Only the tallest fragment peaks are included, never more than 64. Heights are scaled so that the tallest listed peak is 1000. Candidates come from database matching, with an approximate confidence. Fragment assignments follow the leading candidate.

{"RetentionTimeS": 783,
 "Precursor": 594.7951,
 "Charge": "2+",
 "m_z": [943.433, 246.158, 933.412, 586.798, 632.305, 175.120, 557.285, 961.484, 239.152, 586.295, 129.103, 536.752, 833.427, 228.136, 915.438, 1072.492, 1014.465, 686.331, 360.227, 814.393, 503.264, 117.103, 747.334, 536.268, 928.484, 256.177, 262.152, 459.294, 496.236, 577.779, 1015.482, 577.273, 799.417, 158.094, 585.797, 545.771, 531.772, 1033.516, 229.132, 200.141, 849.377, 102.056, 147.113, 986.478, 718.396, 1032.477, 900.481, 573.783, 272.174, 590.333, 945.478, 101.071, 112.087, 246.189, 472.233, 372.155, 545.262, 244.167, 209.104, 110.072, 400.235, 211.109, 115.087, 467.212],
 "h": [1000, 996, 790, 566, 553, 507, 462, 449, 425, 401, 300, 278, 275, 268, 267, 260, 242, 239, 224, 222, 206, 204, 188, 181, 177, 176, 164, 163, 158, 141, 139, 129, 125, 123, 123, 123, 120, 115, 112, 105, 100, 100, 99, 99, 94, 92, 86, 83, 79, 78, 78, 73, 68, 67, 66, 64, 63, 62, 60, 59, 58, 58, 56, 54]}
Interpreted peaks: [(943.433, "b7"), (246.158, "y2"), (632.305, "y5"), (175.120, "y1"), (557.285, "b4"), (915.438, "a7"), (1014.465, "b8"), (814.393, "b6"), (747.334, "y6"), (158.094, "y1-NH3"), (585.797, "precursor-H2O(2+)"), (229.132, "y2-NH3"), (102.056, "E immonium"), (986.478, "a8"), (1032.477, "y8"), (101.071, "Q immonium"), (112.087, "R-NH3 immonium")]
First choice: RREDQEEAR
Confidence in the match: 98%
PTMs: none | Formula: C45H77N19O19 | Bond coverage: 6 of 8 | Protein match: DEAD/DEAH box helicase (GFC01_00860, A0A6N7INE7) | Observed mass: 1187.576 Da | Residues whose order the peaks leave open: R2-E3, Q5-E6

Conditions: The sample originates from Desulfofundulus sp. TPOSR. Sample details: strain: TPOSR (DSM 110707); genome: GCF_011393055.1; material: cells; treatment: methanol (20 mM) as electron donor; time: mid-exponential phase. enzyme=trypsin. The instrument was Orbitrap Exploris 480, and the fragmentation method was HCD.